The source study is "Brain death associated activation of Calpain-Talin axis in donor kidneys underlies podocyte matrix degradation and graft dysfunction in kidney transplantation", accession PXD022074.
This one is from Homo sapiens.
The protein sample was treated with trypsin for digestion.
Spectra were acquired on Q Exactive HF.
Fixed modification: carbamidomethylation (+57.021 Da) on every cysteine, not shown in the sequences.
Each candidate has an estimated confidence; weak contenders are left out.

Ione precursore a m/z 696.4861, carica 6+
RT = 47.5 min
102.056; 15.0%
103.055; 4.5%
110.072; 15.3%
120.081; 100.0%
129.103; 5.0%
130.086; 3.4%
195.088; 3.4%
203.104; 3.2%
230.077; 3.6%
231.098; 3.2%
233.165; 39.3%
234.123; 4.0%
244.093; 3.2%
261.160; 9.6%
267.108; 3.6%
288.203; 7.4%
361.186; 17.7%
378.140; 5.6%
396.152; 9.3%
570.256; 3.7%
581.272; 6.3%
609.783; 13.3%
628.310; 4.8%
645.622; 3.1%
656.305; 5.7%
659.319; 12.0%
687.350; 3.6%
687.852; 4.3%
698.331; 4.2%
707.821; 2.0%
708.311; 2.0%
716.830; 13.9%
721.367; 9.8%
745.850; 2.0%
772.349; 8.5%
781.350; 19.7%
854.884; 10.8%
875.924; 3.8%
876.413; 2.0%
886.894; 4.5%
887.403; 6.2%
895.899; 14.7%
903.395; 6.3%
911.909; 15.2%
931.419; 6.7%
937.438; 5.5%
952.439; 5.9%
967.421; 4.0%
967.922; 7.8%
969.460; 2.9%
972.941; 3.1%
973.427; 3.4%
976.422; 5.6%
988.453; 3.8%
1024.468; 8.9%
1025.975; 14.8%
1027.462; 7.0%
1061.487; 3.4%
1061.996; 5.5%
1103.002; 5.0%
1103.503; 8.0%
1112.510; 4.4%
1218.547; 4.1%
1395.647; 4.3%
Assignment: FLEEHPGGEEVLREQAGGDATENFEDVGHSTDAREMSK
How sure: highly likely
Modified residues: none | Formula: C174H265N51O67S | Precursor error: +2.7 ppm | Intensity explained: 82% | Backbone bonds with an ion: 16 of 37 | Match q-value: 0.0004 | From protein: Cytochrome b5 (CYB5A, P00167) | Species: Homo sapiens | Neutral mass: 4172.873 Da | Order not shown by the fragments: F1-L2, E3-H5, P6-Q15, A16-D19, T31-D32, A33-K38
Peak assignments: Imm-E = 102.06, Imm-H = 110.07, Imm-F = 120.08, y1-H2O = 129.10, y1-NH3 = 130.09, internal GH = 195.09, internal TE-CO = 203.10, internal GGD = 230.08, internal TE = 231.10, a2 = 233.17, internal EN = 244.09, b2 = 261.16, internal EH = 267.11, y6++ = 361.19, internal EEH-H2O = 378.14, internal EEH = 396.15, y15+++ = 570.26, y10++ = 581.27, y11++ = 609.78, a5 = 628.31, b5 = 656.31, y12++ = 659.32, y13-H2O++ = 707.82, y13-NH3++ = 708.31, y13++ = 716.83, y6 = 721.37, y14-H2O++ = 772.35, y14++ = 781.35, y15++ = 854.88, b15++ = 875.92, y16-NH3++ = 903.40, y16++ = 911.91, y8 = 937.44, y17-H2O++ = 967.42, y17-NH3++ = 967.92, y17++ = 976.42, y9 = 1024.47, b19++ = 1025.98, b20++ = 1061.49, b20++ isotope = 1062.00, b21-H2O++ = 1103.00, b21-NH3++ = 1103.50, y11 = 1218.55